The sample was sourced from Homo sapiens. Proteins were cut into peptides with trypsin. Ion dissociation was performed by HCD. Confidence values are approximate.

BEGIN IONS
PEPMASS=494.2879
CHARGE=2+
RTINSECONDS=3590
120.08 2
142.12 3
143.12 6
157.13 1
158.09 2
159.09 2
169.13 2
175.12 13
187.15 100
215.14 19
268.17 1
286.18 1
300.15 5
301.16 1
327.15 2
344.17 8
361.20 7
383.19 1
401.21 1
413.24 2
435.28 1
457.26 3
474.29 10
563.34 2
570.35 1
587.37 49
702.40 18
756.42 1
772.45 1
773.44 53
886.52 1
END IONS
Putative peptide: TLAN(deam)ILWR (confidence 0.99)
Modifications: deamidation on N4
Formula: C46H74N12O12
Backbone bonds with an ion: 7 of 7
Neutral mass: 986.561 Da
Order not shown by the fragments: none
Peak identities:
158.09 y1-NH3
159.09 W immonium
175.12 y1
187.15 a2
215.14 b2
268.17 b3-H2O
286.18 b3
344.17 y2-NH3
361.20 y2
383.19 b4-H2O
401.21 b4
413.24 int(LAN(deam)I)
457.26 y3-NH3
474.29 y3
570.35 y4-NH3
587.37 y4
702.40 y5
756.42 y6-NH3
773.44 y6
886.52 y7